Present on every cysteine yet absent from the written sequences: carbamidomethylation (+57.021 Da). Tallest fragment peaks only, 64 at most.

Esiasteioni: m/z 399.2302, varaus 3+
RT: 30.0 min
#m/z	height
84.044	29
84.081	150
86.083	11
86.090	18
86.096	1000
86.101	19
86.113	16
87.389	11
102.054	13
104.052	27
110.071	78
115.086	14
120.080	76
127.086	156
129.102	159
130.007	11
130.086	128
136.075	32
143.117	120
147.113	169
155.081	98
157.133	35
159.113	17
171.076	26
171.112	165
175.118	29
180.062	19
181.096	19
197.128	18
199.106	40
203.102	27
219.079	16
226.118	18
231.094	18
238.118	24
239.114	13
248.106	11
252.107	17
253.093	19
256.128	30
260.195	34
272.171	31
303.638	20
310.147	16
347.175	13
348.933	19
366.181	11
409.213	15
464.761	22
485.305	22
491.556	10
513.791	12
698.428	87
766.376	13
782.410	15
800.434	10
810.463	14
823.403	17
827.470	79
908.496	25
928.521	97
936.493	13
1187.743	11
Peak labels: 86.096 imm L/I, 147.113 y1, 171.112 b2, 129.102 y1-H2O, 127.086 int(GP-CO), 84.081 imm K-NH3, 130.086 y1-NH3, 143.117 a2, 155.081 int(GP), 928.521 y8, 698.428 y6, 827.470 y7, 199.106 int(PT), 260.195 y2, 256.128 int(GPT), 84.044 imm E-H2O, 203.102 int(TE-CO), 908.496 a9, 238.118 int(GPT-H2O), 464.761 y8++, 485.305 y4, 181.096 int(PT-H2O), 231.094 int(TE), 226.118 int(PQ), 936.493 b9, 102.054 imm E
Rank 1: LGPTEGRPQLK [secure, 99%]
Molecular formula: C52H90N16O16
Error: -2.8 ppm
Share of listed intensity explained: 78%
Cleavages seen: 7 of 10
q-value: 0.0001
Protein: Small ribosomal subunit protein uS12m (MRPS12, O15235)
Protein positions: 49-59
Protein's organism: Homo sapiens
Observed mass: 1194.669 Da

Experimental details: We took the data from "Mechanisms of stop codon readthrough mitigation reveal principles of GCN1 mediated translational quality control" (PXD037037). Species in the dataset: Caenorhabditis elegans and Homo sapiens. Proteins were cut into peptides with trypsin. Instrument = Q Exactive HF; fragmentation = HCD.